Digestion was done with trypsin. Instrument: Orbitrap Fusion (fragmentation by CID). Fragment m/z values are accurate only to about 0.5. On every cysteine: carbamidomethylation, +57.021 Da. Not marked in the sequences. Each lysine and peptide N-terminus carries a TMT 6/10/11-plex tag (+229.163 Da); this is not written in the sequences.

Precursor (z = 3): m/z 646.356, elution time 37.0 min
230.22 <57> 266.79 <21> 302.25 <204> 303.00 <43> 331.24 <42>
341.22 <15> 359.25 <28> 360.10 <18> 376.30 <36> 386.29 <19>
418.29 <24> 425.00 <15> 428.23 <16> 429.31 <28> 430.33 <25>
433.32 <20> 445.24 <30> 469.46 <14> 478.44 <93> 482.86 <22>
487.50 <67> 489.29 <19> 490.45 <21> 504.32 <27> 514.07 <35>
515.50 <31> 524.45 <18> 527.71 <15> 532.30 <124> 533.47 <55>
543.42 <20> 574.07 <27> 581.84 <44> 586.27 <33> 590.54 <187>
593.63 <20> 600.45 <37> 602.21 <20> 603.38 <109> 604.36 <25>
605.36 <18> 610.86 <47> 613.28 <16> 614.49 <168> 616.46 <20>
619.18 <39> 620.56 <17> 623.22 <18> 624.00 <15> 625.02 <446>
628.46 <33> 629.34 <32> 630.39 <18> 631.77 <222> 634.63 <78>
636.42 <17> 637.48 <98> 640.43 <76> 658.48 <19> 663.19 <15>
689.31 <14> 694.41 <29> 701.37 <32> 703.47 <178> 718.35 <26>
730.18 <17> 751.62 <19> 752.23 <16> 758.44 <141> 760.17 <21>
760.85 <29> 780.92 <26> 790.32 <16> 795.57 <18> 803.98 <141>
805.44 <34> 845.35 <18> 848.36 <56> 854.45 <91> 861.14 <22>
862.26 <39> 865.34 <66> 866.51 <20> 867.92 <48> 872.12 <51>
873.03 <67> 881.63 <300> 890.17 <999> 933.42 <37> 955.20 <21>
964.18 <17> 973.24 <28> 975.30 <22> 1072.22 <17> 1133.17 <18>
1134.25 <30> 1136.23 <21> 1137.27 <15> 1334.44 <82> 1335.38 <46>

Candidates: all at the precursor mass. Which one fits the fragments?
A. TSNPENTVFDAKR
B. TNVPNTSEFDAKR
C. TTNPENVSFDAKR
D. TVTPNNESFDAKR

A, peptide TSNPENTVFDAKR.

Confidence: very strong, 98%
Fragment assignments:
| m/z | ion |
|---|---|
| 302.25 | y3++ |
| 331.24 | b1+ |
| 418.29 | b2+ |
| 478.44 | b7-H2O++ |
| 482.86 | y6++ |
| 504.32 | a3+ |
| 532.30 | y2+ or b3+ |
| 586.27 | y3-NH3+ |
| 590.54 | y8++ |
| 603.38 | y3+ |
| 604.36 | y3+ iso1 |
| 701.37 | y4-NH3+ |
| 703.47 | y10++ or b11++ |
| 718.35 | y4+ |
| 758.44 | b5+ |
| 803.98 | y12++ |
| 848.36 | y5-NH3+ |
| 854.45 | b6-H2O+ |
| 865.34 | y5+ |
| 866.51 | y5+ iso1 |
| 881.63 | b12++ |
| 1334.44 | b10+ |
| 1335.38 | b10+ iso1 |